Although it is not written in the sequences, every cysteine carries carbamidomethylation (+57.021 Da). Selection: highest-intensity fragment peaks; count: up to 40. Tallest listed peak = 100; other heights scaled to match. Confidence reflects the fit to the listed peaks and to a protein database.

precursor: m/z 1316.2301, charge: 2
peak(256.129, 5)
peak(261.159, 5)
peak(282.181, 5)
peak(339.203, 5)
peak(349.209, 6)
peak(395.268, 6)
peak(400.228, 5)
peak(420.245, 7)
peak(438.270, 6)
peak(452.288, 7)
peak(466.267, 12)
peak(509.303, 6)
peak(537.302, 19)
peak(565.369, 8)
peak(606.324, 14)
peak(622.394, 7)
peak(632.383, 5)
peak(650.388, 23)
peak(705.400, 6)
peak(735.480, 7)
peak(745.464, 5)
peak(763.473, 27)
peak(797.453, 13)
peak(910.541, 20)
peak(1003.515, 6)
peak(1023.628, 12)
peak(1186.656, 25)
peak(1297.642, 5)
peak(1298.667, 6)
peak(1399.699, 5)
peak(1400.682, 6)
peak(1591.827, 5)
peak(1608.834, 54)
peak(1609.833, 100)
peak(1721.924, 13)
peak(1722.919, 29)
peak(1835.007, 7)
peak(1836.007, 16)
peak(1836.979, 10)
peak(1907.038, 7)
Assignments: 349.209 y(3), 420.245 y(4), 606.324 y(5), 705.400 y(6), 1297.642 y(12), 1608.834 y(15), 1721.924 y(16), 1835.007 y(17), 261.159 b(2), 797.453 b(8), 910.541 b(9), 1023.628 b(10), 1591.827 y(15)-17, 256.129 int. PTG, 282.181 int. PLA, 339.203 int. GPLA, 395.268 int. PLAL, 466.267 int. PTGPL, 537.302 int. PTGPLA, 1609.833 y(15) iso1
Candidate: FLPTGPLALLPLTSSMSSLVWATTK, strong
Mods: none
Formula: C123H199N27O34S
Theoretical neutral mass: 2630.4393 Da
Protein's organism: Psylliodes chrysocephalus

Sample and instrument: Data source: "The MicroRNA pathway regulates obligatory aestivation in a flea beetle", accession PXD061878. Sample source (organism): Psylliodes chrysocephalus. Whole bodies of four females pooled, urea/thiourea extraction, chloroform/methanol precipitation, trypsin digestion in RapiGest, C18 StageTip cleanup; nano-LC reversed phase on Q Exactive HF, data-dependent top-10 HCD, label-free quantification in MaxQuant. The sample: material: whole body, adult females (pool of 4). Digestion of the proteins employed trypsin. The fragments were produced by HCD.